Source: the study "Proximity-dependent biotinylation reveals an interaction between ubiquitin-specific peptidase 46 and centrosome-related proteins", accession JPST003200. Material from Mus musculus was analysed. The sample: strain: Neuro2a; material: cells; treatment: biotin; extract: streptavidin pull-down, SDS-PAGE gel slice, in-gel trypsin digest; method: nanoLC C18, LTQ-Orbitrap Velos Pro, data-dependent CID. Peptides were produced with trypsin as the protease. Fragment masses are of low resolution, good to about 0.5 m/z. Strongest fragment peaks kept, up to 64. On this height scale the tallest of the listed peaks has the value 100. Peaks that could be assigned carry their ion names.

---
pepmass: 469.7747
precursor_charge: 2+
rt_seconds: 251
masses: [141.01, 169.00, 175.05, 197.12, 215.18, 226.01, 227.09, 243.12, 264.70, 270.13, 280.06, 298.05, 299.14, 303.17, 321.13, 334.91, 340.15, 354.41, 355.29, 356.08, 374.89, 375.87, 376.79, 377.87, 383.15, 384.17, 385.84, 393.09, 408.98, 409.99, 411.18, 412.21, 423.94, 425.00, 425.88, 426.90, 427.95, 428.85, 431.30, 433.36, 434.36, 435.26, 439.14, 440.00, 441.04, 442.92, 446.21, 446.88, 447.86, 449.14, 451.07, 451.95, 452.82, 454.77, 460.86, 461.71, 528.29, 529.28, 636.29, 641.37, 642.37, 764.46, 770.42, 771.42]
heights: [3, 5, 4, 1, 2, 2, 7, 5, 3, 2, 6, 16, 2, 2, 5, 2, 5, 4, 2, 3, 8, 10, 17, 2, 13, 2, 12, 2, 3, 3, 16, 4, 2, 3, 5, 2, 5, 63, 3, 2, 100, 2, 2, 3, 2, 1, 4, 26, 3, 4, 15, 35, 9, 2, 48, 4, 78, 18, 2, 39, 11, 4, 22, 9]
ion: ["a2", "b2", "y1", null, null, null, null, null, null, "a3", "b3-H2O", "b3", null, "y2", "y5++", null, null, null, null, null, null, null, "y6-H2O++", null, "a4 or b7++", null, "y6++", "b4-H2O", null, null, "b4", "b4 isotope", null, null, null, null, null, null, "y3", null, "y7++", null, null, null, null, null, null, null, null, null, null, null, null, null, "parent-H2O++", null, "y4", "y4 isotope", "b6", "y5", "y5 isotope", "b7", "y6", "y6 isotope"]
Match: APELPQKR
Probability correct: 99%
Other candidates: nothing close
Elemental formula: C41H71N13O12; Mass error: +0.4 ppm; Share of listed intensity explained: 63%; Measured neutral mass: 937.535 Da; Order not fixed by the main ion series: none